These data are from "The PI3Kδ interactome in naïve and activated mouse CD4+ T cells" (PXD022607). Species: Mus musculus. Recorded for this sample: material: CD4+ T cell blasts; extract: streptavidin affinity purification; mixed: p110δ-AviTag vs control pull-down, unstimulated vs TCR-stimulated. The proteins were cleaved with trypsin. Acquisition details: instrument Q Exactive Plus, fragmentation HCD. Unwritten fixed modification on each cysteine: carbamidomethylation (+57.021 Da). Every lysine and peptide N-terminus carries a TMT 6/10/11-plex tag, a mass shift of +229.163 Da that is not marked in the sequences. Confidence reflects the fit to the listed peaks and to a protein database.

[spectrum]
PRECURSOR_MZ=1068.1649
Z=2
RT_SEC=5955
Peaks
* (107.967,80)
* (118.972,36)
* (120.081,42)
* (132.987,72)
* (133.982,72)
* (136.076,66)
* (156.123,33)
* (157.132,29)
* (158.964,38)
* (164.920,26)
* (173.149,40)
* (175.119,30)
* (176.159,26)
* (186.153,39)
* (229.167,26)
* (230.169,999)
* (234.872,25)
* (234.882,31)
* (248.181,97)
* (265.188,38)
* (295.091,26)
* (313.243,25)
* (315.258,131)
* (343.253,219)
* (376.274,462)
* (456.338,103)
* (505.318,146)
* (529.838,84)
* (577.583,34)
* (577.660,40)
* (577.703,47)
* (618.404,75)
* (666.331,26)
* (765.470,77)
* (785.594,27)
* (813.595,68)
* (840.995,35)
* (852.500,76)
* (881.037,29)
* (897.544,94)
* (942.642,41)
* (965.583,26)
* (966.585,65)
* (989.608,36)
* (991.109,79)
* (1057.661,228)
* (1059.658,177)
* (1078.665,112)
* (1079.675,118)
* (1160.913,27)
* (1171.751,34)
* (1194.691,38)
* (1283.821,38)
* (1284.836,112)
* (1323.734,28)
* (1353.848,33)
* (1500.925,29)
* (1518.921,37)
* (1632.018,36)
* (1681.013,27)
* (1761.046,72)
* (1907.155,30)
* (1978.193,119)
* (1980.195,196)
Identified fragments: 120.08 [imm. F]; 230.17 [intact tag]; 315.26 [a1]; 343.25 [b1]; 376.27 [y1]; 456.34 [b2]; 505.32 [y2]; 618.40 [y3]; 765.47 [y4]; 785.59 [a3]; 813.60 [b3]; 852.50 [y5]; 942.64 [b4]; 965.58 [y6]; 1057.66 [b5]; 1059.66 [precursor-NH3²⁺]; 1078.67 [y7]; 1079.68 [y7+i]; 1283.82 [b7]; 1353.85 [b8-NH3]; 1500.93 [b9-NH3]
Candidate: ILKEDILSFLEK
How sure: confident
Formula: C92[13C]12H174N17[15N]3O26; Calculated monoisotopic mass: 2134.3222 Da; Error: -3.2 ppm; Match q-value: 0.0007; From protein: Lipoamide acyltransferase component of branched-chain alpha-keto acid dehydrogenase complex, mitochondrial (Dbt, P53395); Protein positions: 200-211; Neutral mass: 2134.315 Da; Stretches of unproven order: none